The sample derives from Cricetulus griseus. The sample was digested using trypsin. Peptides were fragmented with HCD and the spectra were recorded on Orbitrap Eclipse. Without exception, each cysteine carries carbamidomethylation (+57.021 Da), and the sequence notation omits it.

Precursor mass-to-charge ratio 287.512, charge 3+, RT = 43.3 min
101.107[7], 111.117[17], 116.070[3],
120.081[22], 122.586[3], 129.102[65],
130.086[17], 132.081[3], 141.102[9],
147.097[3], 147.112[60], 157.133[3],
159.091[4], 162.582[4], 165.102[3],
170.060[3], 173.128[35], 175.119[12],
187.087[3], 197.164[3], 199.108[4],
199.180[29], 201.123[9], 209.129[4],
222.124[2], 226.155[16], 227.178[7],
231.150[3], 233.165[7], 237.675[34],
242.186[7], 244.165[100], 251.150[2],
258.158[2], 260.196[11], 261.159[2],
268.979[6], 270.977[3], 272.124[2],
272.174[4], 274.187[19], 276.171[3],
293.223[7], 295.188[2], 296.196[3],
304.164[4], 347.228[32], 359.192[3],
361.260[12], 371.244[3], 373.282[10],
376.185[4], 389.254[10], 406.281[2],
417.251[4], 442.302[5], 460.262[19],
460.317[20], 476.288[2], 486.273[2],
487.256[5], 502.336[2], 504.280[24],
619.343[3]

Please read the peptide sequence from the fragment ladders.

The neutral mass is 859.514 Da for the 3+ precursor at m/z 287.512.

y ladder as read from the C-terminus, with water plus a proton (19.018) as the base:
y1 147.112: +128.094 = K
y2 244.165: +97.053 = P
y3 359.192: +115.027 = D
y5 619.343: +260.151 = maybe F + L/I; order not shown
Last y ion to MH+: 241.18 = maybe K + L/I; order not shown

From a start of one proton (1.007), the b ions read from the N-terminal end:
b2 242.186: +241.179 = maybe K + L/I; order not shown
b3 389.254: +147.068 = F
b4 502.336: +113.082 = L/I
The gap from the last b ion to the whole peptide (MH+, less water) is 340.17, which corresponds to an open gap

Putting the steps together: [241.179]FLDPK. This is not a full sequence. Read L as L or I.

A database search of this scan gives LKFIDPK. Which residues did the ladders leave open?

241.179 Da is LK, whose residues add up to 241.179.
Calculated mass 859.517 Da; observed 859.514 Da.

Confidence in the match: probable
Fragment assignments: {"147.11": "y1+ +K", "244.17": "y2+ +P", "122.59": "y2++", "359.19": "y3+ +D", "619.34": "y5+ +FI", "242.19": "b2+ +LK", "389.25": "b3+ +F", "502.34": "b4+ +I", "129.10": "y1-H2O+", "130.09": "y1-NH3+", "226.16": "y2-H2O+", "371.24": "b3-H2O+", "361.26": "a3+", "376.19": "int(FID)", "504.28": "int(KFID)", "101.11": "Imm-K", "120.08": "Imm-F"}